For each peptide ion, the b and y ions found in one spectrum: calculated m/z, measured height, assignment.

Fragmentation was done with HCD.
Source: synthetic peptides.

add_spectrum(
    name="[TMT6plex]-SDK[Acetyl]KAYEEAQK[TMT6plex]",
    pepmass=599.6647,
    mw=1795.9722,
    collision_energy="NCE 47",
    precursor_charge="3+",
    msms=[(252.671,10,"y2^2"),(365.718,270,"b4^2"),(376.276,999,"y1"),(401.237,30,"b5^2"),(504.334,390,"y2"),(575.371,380,"y3"),(704.414,200,"y4"),(730.430,200,"b4"),(801.467,90,"b5"),(833.457,110,"y5"),(964.530,10,"b6"),(996.520,20,"y6"),(1067.557,10,"y7")]
)

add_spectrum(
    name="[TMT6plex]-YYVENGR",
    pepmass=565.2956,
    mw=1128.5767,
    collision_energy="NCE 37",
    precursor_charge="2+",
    msms=[(175.119,759,"y1"),(232.140,280,"y2"),(346.183,979,"y3"),(393.234,829,"b1"),(475.226,210,"y4"),(574.294,290,"y5"),(655.365,989,"b3"),(737.358,889,"y6"),(784.408,999,"b4"),(898.451,270,"b5")]
)

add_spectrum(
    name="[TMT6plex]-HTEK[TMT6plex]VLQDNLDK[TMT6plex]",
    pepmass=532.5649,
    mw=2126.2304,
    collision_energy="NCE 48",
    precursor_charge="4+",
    msms=[(184.118,110,"b1^2"),(234.642,120,"b2^2"),(299.163,230,"b3^2"),(318.864,420,"b4^3"),(351.887,100,"b5^3"),(367.229,380,"b1"),(376.276,999,"y1"),(468.277,120,"b2"),(477.792,989,"b4^2"),(491.303,779,"y2"),(527.326,420,"b5^2"),(583.869,130,"b6^2"),(597.319,130,"b3"),(604.387,110,"y3"),(647.898,40,"b7^2"),(705.411,80,"b8^2"),(718.430,20,"y4"),(762.433,20,"b9^2"),(833.457,20,"y5")]
)

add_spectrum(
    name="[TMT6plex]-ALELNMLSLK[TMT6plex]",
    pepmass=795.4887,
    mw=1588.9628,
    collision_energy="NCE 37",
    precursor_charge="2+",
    msms=[(301.207,699,"b1"),(376.276,709,"y1"),(414.291,460,"b2"),(489.360,360,"y2"),(543.334,999,"b3"),(576.392,689,"y3"),(656.418,410,"b4"),(689.476,360,"y4"),(770.461,669,"b5"),(820.516,260,"y5"),(901.501,519,"b6"),(934.559,360,"y6"),(1014.586,340,"b7"),(1047.643,280,"y7"),(1101.618,230,"b8"),(1176.686,190,"y8"),(1214.702,60,"b9"),(1289.770,170,"y9")]
)

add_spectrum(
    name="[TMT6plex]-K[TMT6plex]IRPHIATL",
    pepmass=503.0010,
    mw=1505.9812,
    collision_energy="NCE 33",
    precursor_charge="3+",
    msms=[(132.102,187,"y1"),(233.150,625,"y2"),(294.218,42,"b1^2"),(304.187,62,"y3"),(428.810,104,"b3^2"),(477.337,21,"b4^2"),(545.866,832,"b5^2"),(602.408,541,"b6^2"),(637.927,999,"b7^2"),(688.451,312,"b8^2")]
)

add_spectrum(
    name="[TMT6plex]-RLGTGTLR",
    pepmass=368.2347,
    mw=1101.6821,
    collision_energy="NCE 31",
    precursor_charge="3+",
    msms=[(175.119,999,"y1"),(193.639,190,"b1^2"),(195.129,40,"y3^2"),(274.164,20,"y5^2"),(278.692,40,"b3^2"),(288.203,230,"y2"),(329.216,30,"b4^2"),(357.727,120,"b5^2"),(359.216,50,"y7^2"),(389.251,200,"y3"),(408.250,699,"b6^2"),(446.272,769,"y4"),(464.793,300,"b7^2"),(547.320,200,"y5"),(604.341,260,"y6"),(714.446,20,"b5"),(717.425,140,"y7"),(815.494,100,"b6")]
)

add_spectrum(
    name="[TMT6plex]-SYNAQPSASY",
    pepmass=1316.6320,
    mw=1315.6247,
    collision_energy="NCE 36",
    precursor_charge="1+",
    msms=[(182.081,20,"y1"),(269.113,40,"y2"),(317.202,300,"b1"),(480.266,280,"b2"),(524.235,60,"y5"),(594.308,999,"b3"),(665.346,709,"b4"),(793.404,569,"b5"),(890.457,20,"b6"),(977.489,50,"b7"),(1048.526,20,"b8")]
)